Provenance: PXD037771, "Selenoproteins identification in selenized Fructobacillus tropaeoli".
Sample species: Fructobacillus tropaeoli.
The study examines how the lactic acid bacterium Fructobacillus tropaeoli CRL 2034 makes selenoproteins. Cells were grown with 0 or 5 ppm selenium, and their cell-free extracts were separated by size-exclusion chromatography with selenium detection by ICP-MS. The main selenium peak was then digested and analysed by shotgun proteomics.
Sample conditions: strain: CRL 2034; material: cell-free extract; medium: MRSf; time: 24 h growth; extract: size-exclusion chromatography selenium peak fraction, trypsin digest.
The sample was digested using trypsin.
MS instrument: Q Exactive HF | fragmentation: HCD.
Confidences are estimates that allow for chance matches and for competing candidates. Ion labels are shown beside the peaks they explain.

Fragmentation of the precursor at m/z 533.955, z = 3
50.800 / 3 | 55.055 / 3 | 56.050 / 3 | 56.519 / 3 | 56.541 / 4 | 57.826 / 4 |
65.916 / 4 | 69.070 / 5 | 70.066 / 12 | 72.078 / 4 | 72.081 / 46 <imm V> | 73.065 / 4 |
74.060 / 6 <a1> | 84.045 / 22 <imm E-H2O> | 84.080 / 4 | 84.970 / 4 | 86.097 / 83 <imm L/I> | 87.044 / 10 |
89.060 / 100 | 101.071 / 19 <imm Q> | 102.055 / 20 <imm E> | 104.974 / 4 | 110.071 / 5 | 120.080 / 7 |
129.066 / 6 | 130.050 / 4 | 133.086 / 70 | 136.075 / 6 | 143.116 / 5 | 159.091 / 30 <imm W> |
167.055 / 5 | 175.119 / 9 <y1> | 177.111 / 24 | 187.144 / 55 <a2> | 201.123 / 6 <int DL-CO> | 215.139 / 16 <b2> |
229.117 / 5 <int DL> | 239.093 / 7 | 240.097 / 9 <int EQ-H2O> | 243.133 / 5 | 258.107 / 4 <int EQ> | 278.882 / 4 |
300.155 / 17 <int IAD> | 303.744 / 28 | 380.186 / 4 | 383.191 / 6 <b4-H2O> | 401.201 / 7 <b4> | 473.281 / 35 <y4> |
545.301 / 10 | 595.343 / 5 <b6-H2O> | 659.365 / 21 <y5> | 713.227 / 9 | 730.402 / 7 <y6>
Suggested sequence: TIADLVEQAWGQLR
Assignment confidence: probable
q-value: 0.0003
Observed mass: 1598.843 Da
Order not fixed by the main ion series: T1-I2, A3-D4, L5-Q8, G11-L13